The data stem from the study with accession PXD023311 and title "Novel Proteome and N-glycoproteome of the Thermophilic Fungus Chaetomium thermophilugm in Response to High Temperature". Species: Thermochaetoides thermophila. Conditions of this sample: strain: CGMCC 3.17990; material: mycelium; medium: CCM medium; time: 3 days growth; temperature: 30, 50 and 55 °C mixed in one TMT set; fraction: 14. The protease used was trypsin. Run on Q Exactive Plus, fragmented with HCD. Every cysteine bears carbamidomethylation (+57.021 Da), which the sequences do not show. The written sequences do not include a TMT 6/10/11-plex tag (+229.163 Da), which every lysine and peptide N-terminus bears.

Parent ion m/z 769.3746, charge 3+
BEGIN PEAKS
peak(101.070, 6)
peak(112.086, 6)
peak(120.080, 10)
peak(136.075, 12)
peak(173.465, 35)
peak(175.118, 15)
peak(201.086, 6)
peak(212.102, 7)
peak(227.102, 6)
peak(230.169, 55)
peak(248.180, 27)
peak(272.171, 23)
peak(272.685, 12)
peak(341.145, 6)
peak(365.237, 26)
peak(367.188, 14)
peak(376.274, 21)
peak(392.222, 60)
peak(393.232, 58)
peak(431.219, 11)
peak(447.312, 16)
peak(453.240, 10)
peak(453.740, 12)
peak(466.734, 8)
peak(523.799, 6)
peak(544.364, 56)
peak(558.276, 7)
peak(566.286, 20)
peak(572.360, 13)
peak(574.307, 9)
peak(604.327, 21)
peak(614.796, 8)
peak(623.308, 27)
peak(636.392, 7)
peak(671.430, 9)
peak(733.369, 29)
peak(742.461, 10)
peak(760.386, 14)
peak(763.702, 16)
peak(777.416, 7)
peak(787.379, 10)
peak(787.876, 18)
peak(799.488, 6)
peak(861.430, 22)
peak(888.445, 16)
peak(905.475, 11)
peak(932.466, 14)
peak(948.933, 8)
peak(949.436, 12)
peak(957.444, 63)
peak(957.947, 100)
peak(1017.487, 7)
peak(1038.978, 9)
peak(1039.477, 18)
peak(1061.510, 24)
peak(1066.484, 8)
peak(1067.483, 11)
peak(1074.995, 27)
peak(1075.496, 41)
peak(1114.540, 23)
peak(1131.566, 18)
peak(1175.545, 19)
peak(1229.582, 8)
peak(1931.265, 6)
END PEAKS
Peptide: YPNEQAENPEQWYRPR
Estimated confidence: very strong
Formula: C100[13C]4H149N28[15N]O31
Mass error: -2.6 ppm
Explained intensity: 62%
Bond coverage: 11 of 15
Order taken from the database: P2-N3, P9-E10, W12-R14
Fragment annotation: 957.947 y15^2+ iso1; 957.444 y15^2+; 393.232 b1; 230.169 whole tag; 733.369 b4; 623.308 y9^2+; 365.237 a1; 1061.510 b7; 1114.540 y8-17; 272.171 y2; 861.430 b5; 604.327 b3; 566.286 y8^2+; 1175.545 b8; 1131.566 y8; 787.876 y12^2+ iso1; 763.702 p-17^3+; 888.445 y6-17; 175.118 y1; 932.466 b6; 760.386 y5-17; 949.436 y15-17^2+ iso1; 136.075 immonium Y; 905.475 y6; 453.240 y6^2+; 787.379 y12^2+; 574.307 y4-17; 948.933 y15-17^2+; 614.796 y9-17^2+; 777.416 y5; 1017.487 y7-17; 212.102 int(PN); 101.070 immonium Q; 227.102 int(PE); 341.145 int(PNE); 112.086 immonium R-17; 201.086 int(AE)